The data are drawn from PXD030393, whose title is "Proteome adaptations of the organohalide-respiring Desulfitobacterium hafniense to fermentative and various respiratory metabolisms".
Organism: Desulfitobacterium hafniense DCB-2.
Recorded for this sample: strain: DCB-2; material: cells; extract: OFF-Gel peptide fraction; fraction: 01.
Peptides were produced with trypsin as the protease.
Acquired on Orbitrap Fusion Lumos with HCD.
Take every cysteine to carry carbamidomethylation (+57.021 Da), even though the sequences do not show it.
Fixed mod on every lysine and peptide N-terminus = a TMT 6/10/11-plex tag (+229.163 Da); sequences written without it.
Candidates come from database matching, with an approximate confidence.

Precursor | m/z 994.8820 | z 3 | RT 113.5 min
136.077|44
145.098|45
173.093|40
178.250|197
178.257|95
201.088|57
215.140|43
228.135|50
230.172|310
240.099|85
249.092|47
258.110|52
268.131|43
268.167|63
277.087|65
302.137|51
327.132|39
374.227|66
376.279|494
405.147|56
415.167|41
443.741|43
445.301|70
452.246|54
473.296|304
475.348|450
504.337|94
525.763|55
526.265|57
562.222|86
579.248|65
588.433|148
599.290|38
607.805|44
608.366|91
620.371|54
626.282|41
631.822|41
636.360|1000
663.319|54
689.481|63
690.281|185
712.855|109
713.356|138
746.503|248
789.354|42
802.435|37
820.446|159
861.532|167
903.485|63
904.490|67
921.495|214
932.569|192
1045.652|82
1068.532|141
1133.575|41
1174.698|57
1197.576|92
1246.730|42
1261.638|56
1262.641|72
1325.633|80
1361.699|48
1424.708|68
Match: GSVYPSTM[Oxidation]EQVVLTAELADGTIVK - almost certain, 99%
PTMs: oxidation on M8
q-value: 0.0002
Protein match: Putative gluconeogenesis factor (Dhaf_4721, B8FXW5)
Organism: Desulfitobacterium hafniense
Neutral mass: 2981.624 Da
Peak identities: 136.077 = imm Y | 145.098 = int(TA-CO) | 173.093 = int(TA) | 201.088 = int(AE) | 215.140 = int(LT) | 228.135 = int(QV) | 230.172 = cleaved tag | 240.099 = int(EQ-H2O) | 249.092 = int(TM[Oxidation]) | 258.110 = int(EQ) | 277.087 = int(M[Oxidation]E) | 302.137 = int(TAE) | 374.227 = b2 | 376.279 = y1 | 405.147 = int(M[Oxidation]EQ) | 445.301 = a3 | 473.296 = b3 | 475.348 = y2 | 562.222 = int(PSTM[Oxidation]E) | 588.433 = y3 | 608.366 = a4 | 636.360 = b4 | 689.481 = y4 | 690.281 = int(PSTM[Oxidation]EQ) | 746.503 = y5 | 802.435 = b6-H2O | 820.446 = b6 | 861.532 = y6 | 903.485 = b7-H2O | 904.490 = b7-H2O isotope | 921.495 = b7 | 932.569 = y7 | 1045.652 = y8 | 1068.532 = b8 | 1133.575 = b9-CH4SO | 1174.698 = y9 | 1197.576 = b9 | 1261.638 = b10-CH4SO | 1262.641 = b10-CH4SO isotope | 1325.633 = b10 | 1424.708 = b11